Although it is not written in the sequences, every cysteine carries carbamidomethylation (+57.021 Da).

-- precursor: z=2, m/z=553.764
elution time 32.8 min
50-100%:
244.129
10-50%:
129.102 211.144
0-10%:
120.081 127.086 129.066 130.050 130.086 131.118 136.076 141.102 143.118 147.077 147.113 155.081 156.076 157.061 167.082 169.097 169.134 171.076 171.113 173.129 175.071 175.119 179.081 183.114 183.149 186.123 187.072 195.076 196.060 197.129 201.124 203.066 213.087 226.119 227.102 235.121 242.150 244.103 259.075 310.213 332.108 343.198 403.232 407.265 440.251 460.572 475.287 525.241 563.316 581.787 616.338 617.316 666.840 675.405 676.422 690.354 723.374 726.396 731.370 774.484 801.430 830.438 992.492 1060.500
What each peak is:
ion	m/z
y1+ +R	175.12
y3+ +ID	403.23
y5+ +NV	616.34
y6+ +D	731.37
y7+ +V	830.44
b2-CH4SO+	213.09
b2-H2O+	259.08
Assignment: EM[Oxidation]VDNVIDR
ID confidence: very likely, 90%
Theoretical neutral mass: 1105.5074 Da
Bond coverage: 5 of 8
Precursor neutral mass: 1105.513 Da
Residues the ladder does not order: E1-M2, N5-V6, I7-D8

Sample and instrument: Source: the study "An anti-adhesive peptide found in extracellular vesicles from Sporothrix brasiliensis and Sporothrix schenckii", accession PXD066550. Sampled organism(s): Sporothrix sp. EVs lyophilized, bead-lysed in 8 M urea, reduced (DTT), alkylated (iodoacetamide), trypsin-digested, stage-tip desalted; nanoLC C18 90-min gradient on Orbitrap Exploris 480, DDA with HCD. For digestion, trypsin was used. Instrument and fragmentation method: Orbitrap Exploris 480, HCD.